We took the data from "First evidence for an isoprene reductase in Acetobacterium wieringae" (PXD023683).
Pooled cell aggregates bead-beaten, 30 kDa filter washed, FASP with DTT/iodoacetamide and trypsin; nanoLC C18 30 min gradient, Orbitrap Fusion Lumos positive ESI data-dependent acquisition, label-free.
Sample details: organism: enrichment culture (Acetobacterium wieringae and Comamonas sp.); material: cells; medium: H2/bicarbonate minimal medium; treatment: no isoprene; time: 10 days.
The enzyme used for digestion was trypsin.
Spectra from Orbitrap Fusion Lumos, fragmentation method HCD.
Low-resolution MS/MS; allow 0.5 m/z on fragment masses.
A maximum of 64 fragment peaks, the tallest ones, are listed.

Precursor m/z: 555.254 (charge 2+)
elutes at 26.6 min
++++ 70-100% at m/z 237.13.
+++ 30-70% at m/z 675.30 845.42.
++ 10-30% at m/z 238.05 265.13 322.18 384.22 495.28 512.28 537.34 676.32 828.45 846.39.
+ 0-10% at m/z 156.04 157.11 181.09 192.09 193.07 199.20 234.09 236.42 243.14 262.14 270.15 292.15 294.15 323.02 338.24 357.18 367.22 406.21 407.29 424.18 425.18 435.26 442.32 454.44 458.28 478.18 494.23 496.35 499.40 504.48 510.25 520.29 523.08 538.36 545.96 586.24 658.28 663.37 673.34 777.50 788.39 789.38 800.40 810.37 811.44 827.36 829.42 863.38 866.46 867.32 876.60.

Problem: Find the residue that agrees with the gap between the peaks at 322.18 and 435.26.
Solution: It works out to 113.08, which fits leucine or isoleucine (L/I) (residue mass 113.08).

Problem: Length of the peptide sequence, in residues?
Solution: Residue count: 9.

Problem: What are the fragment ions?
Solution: 237.13 [a2]; 845.42 [y7]; 675.30 [y5]; 846.39 [y7 13C]; 322.18 [b3]; 828.45 [y7-NH3]; 265.13 [b2]; 384.22 [y3]; 495.28 [y4-NH3]; 676.32 [y5 13C]; 512.28 [y4]; 658.28 [y5-NH3]; 156.04 [y1]; 270.15 [y2]; 338.24 [y5^2]; 494.23 [y4-H2O]; 788.39 [y6]; 829.42 [y7-NH3 13C]; 367.22 [y3-NH3]; 789.38 [y6 13C]; 827.36 [y7-H2O]; 435.26 [b4]; 496.35 [y4-NH3 13C]; 294.15 [a3]

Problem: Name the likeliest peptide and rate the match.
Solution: TYGLYQNNH [very high]